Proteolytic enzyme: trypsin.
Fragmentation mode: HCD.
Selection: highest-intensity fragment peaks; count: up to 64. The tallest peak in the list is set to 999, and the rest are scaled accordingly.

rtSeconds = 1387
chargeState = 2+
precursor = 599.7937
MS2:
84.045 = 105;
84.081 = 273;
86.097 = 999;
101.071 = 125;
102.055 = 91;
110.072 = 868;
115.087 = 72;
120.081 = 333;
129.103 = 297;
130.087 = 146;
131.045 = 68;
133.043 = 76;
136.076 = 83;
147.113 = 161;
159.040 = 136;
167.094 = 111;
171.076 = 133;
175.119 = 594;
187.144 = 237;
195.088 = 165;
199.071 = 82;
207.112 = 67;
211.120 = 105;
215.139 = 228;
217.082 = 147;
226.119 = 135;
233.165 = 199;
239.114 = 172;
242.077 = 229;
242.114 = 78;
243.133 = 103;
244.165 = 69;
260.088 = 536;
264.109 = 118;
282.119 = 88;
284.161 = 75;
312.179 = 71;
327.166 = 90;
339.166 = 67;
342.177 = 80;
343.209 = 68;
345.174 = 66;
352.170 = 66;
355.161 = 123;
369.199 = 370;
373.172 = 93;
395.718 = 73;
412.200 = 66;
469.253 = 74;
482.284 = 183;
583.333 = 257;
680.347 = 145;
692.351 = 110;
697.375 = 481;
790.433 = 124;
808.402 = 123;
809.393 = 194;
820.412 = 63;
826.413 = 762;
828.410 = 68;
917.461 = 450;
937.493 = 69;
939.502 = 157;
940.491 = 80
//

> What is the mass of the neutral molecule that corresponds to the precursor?
A neutral mass of 1197.573 Da follows from (m/z − 1.00728) × 2.

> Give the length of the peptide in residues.
10 residues in total.

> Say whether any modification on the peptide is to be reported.
Yes, this peptide carries carbamylation on the N-terminus.

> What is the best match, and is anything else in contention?
[Carbamyl]-DTLENTIGHR (high)

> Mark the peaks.
84.05  immonium E-18
86.10  immonium L/I
102.06  immonium E
110.07  immonium H
131.05  a1
159.04  b1
167.09  int. GH-28
175.12  y1
187.14  int. TL-28
195.09  int. GH
215.14  int. TL
242.08  b2-18
243.13  int. LE
260.09  b2
312.18  y2
345.17  a3
352.17  y3-17
355.16  b3-18
369.20  y3
373.17  b3
482.28  y4
583.33  y5
680.35  y6-17
697.38  y6
808.40  y7-18
809.39  y7-17
826.41  y7
939.50  y8

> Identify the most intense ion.
The peak at m/z 86.097 is immonium L/I: the immonium ion of leucine or isoleucine.

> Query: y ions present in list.
y1, y2, y3, y4, y5, y6, y7 and y8.

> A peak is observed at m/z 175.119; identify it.
Assignment for m/z 175.119: y1, i.e. the last residue (R), charge 1+.